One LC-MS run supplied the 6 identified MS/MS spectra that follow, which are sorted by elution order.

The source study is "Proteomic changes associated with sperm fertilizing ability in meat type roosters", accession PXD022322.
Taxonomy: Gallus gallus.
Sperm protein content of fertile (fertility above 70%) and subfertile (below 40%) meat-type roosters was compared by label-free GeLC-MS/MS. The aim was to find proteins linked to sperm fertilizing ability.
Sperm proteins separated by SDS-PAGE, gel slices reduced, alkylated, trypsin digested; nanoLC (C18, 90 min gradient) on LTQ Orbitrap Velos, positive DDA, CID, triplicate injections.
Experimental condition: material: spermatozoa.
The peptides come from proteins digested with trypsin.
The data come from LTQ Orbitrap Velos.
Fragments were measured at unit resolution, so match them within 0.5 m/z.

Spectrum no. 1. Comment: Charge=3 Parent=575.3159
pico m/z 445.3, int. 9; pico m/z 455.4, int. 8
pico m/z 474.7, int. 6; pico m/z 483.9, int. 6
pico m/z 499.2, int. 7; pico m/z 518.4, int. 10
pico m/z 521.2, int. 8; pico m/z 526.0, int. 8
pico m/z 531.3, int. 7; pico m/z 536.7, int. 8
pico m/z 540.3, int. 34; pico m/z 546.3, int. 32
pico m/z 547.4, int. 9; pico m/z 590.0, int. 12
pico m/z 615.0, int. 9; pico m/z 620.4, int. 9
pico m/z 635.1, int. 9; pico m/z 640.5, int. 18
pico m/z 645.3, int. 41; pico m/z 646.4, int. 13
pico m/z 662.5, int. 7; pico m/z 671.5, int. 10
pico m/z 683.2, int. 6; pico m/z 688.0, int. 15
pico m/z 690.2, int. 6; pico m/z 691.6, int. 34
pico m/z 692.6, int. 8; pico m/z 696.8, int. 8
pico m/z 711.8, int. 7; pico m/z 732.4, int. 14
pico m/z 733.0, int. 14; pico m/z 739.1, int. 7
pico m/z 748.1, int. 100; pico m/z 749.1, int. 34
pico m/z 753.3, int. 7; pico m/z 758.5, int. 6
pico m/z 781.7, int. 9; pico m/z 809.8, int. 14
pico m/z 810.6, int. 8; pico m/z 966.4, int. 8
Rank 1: NHVVAVSDSGLVTIAGGK
Chance of being right: 0.99
Modifications: none | Precursor neutral mass: 1722.926 Da | Residues whose order the peaks leave open: N1-A5, S7-S9, G16-K18
Annotation:
445.3  y_5
546.3  y_6
645.3  y_7
758.5  y_8
521.2  b_5
620.4  b_6
455.4  b_9²⁺
966.4  b_10
483.9  b_10²⁺
540.3  b_11²⁺
590.0  b_12²⁺
640.5  b_13²⁺
696.8  b_14²⁺
732.4  b_15²⁺
547.4  y_6 13C
646.4  y_7 13C

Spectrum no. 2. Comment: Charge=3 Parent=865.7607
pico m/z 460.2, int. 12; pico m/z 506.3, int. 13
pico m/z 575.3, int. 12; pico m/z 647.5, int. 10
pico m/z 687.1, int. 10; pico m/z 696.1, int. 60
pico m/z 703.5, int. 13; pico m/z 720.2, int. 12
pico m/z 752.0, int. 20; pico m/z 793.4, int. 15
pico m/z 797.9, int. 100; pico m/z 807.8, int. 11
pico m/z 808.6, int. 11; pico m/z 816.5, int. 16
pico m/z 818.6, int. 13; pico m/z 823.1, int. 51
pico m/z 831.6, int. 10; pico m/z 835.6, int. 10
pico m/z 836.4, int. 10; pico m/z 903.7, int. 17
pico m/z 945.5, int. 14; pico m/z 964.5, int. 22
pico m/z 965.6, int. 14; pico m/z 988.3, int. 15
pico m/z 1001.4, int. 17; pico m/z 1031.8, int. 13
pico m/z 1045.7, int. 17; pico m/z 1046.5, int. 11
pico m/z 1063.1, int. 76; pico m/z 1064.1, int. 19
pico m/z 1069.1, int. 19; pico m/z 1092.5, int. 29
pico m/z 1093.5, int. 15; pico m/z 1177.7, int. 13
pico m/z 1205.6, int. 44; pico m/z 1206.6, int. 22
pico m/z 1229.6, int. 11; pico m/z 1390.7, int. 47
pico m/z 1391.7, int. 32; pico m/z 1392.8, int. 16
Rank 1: RYADLTEDQLPTC(cam)ESLKDTIAR
Chance of being right: 0.99
Modifications: carbamidomethylation on C13 | Precursor neutral mass: 2594.260 Da | Residues whose order the peaks leave open: R1-D4, L5-D8, T12-E14, T19-R22
Annotation:
460.2  y_4
575.3  y_5
703.5  y_6
816.5  y_7
903.7  y_8
647.5  y_11²⁺
1390.7  y_12
696.1  y_12²⁺
1045.7  y_18²⁺
506.3  b_4
964.5  b_8
1092.5  b_9
1205.6  b_10
687.1  y_12-H2O²⁺
965.6  b_8 13C
1093.5  b_9 13C
1206.6  b_10 13C
1391.7  y_12 13C

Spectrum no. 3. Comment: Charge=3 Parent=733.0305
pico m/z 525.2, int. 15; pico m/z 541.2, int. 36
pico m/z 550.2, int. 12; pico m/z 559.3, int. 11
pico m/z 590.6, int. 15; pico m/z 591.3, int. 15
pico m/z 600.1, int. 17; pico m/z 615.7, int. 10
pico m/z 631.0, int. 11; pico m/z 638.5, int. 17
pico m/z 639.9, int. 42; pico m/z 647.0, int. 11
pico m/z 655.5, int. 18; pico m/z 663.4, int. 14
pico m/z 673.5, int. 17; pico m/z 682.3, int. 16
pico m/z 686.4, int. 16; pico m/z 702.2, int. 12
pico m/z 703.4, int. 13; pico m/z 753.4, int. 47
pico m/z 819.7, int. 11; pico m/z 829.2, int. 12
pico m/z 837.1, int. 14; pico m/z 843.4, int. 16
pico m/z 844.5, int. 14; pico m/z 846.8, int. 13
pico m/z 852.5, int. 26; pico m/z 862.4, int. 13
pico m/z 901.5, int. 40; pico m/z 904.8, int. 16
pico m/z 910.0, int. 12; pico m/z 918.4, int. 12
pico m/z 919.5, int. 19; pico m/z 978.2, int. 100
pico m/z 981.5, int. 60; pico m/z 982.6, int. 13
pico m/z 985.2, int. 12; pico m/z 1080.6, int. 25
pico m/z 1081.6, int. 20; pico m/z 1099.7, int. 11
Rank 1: EIFDSRGNPTVEVDLYTNK
Chance of being right: 0.99
Modifications: none | Precursor neutral mass: 2196.070 Da | Residues whose order the peaks leave open: E1-I2, D4-N8, T17-K19
Annotation:
525.2  y_4
638.5  y_5
753.4  y_6
852.5  y_7
981.5  y_8
1080.6  y_9
541.2  y_9²⁺
591.3  y_10²⁺
639.9  y_11²⁺
904.8  y_16²⁺
978.2  y_17²⁺
919.5  b_8
559.3  b_10²⁺
673.5  b_12²⁺
837.1  b_15²⁺
918.4  b_16²⁺
901.5  b_8-H2O
982.6  y_8 13C
1081.6  y_9 13C

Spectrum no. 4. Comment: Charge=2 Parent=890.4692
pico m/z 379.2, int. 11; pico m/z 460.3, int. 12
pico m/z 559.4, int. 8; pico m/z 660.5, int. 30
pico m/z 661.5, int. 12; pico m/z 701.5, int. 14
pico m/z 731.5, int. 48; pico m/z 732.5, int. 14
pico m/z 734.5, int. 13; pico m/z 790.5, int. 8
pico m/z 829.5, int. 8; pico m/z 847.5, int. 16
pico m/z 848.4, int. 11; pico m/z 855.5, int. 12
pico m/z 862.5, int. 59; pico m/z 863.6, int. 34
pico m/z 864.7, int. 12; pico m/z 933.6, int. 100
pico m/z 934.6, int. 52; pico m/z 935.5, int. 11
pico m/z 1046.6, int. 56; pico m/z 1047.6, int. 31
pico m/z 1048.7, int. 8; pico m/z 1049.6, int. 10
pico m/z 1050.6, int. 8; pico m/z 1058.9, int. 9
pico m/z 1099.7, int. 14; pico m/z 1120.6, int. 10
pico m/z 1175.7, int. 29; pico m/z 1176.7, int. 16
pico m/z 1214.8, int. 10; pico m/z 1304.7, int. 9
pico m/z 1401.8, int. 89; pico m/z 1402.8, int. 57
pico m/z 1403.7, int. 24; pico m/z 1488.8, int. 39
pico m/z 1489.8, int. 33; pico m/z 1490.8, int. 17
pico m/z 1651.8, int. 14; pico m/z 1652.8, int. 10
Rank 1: KYSPEEIAMATVTALR
Chance of being right: 0.99
Modifications: none | Precursor neutral mass: 1778.924 Da | Residues whose order the peaks leave open: T13-R16
Annotation:
460.3  y_4
559.4  y_5
660.5  y_6
731.5  y_7
862.5  y_8
933.6  y_9
1046.6  y_10
1175.7  y_11
1304.7  y_12
1401.8  y_13
701.5  y_13²⁺
1488.8  y_14
1651.8  y_15
379.2  b_3
734.5  b_6
847.5  b_7
1049.6  b_9
1120.6  b_10
829.5  b_7-H2O
661.5  y_6 13C
732.5  y_7 13C
848.4  b_7 13C
863.6  y_8 13C
934.6  y_9 13C
1047.6  y_10 13C
1050.6  b_9 13C
1176.7  y_11 13C
1402.8  y_13 13C
1489.8  y_14 13C
1652.8  y_15 13C

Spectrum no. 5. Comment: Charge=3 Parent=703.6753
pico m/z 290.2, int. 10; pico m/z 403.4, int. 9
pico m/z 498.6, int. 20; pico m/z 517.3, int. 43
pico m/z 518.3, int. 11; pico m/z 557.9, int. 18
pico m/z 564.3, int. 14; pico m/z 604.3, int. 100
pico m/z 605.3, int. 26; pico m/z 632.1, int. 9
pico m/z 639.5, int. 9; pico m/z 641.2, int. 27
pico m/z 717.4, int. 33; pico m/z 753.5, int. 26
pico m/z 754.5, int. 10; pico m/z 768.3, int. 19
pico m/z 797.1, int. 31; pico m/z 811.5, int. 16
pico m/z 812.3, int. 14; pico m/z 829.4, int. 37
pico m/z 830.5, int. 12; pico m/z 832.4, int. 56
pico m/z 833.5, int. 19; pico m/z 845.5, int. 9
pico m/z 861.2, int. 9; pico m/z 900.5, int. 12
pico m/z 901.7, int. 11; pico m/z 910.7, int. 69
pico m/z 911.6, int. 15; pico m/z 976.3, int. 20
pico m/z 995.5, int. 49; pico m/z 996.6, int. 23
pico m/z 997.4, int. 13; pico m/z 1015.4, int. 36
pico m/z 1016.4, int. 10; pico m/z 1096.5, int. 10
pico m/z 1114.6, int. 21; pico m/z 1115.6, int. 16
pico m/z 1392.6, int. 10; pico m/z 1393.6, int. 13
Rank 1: GTGGVDTAAVADVYDISNLDR
Chance of being right: 0.99
Modifications: none | Precursor neutral mass: 2108.004 Da | Residues whose order the peaks leave open: G1-T2, G3-V10, D20-R21
Annotation:
290.2  y_2
403.4  y_3
517.3  y_4
604.3  y_5
717.4  y_6
832.4  y_7
995.5  y_8
976.3  y_19²⁺
829.4  b_10
900.5  b_11
1015.4  b_12
1114.6  b_13
557.9  b_13²⁺
639.5  b_14²⁺
1392.6  b_15
753.5  b_16²⁺
797.1  b_17²⁺
910.7  b_19²⁺
811.5  b_10-H2O
1096.5  b_13-H2O
641.2  b_8-H2O or y_11²⁺
518.3  y_4 13C
830.5  b_10 13C
833.5  y_7 13C
996.6  y_8 13C
1016.4  b_12 13C
1115.6  b_13 13C

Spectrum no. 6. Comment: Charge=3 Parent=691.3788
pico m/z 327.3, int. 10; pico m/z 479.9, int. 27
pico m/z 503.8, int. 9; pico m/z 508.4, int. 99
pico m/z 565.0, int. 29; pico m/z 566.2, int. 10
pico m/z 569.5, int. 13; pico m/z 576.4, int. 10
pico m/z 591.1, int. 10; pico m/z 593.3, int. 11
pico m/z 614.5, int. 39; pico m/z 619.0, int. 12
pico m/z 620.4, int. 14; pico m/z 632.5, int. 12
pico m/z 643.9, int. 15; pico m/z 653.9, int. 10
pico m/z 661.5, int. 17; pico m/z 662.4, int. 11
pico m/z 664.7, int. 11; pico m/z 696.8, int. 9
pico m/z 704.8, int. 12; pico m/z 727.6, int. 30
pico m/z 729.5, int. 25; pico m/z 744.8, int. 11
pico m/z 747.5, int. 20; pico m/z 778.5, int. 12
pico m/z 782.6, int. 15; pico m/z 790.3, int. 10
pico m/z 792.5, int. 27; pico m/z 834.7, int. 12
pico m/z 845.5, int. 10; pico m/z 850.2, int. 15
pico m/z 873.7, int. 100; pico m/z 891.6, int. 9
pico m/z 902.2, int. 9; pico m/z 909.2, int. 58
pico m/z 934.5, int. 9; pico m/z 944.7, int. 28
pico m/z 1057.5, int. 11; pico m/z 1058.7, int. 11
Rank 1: (ac)-AAAAYELLVLGGGSGGLAGARR
Chance of being right: 0.90
Modifications: acetylation on the N-terminus | Precursor neutral mass: 2071.115 Da | Residues whose order the peaks leave open: Y5-E6, G12-R22
Annotation:
479.9  y_11²⁺
508.4  y_12²⁺
565.0  y_13²⁺
614.5  y_14²⁺
727.6  y_16²⁺
873.7  y_18²⁺
909.2  y_19²⁺
653.9  y_21³⁺
327.3  b_4
845.5  b_8
1057.5  b_10
944.7  y_20²⁺ or b_9